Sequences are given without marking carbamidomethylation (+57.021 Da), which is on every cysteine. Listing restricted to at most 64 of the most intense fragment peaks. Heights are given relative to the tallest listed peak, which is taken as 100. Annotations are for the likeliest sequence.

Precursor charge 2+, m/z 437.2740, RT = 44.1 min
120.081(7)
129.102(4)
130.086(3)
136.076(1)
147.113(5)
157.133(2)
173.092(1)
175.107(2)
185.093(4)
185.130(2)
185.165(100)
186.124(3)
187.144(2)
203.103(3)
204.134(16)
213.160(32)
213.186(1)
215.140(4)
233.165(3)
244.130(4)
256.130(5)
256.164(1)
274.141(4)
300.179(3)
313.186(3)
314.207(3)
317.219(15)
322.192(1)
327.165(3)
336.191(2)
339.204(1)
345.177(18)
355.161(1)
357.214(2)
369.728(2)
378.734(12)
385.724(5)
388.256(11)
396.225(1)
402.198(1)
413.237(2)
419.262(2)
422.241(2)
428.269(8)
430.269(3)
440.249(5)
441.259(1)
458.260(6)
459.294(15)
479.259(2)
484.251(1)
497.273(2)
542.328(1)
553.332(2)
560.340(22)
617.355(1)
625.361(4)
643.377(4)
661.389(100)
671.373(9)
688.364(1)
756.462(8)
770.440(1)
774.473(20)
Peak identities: 147.113 (y1) | 204.134 (y2) | 317.219 (y3) | 388.256 (y4) | 459.294 (y5) | 560.340 (y6) | 661.389 (y7) | 774.473 (y8) | 213.160 (b2) | 314.207 (b3) | 129.102 (y1-H2O) | 130.086 (y1-NH3) | 186.124 (y2-H2O) | 542.328 (y6-H2O) | 643.377 (y7-H2O) | 322.192 (y7-H2O 2+) | 756.462 (y8-H2O) | 378.734 (y8-H2O 2+) | 185.165 (a2) | 428.269 (precursor-H2O 2+) | 157.133 (internal AL-CO) | 173.092 (internal TA) | 175.107 (internal TT-CO) | 185.093 (internal TT-H2O) | 185.130 (internal AL) | 187.144 (internal LT-CO) | 203.103 (internal TT) | 215.140 (internal LT) | 244.130 (internal TAA) | 256.130 (internal TTA-H2O) | 256.164 (internal AAL) | 274.141 (internal TTA) | 313.186 (internal AALG) | 345.177 (internal TTAA) | 357.214 (internal TAAL)
Assignment: VLTTAALGK (firm)
Theoretical neutral mass: 872.5331 Da
Precursor error: +0.4 ppm
Matched intensity: 85%
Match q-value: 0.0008
Taxon: Ramazzottius varieornatus
Measured neutral mass: 872.533 Da
Residues whose order the peaks leave open: none

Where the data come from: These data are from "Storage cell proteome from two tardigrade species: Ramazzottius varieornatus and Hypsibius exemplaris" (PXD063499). Organisms in this study: Ramazzottius varieornatus and Hypsibius exemplaris. Experimental condition: material: storage cells; treatment: starved 48 h. Digestion protease: trypsin. Instrument used: Orbitrap Exploris 480. Fragmentation used: HCD.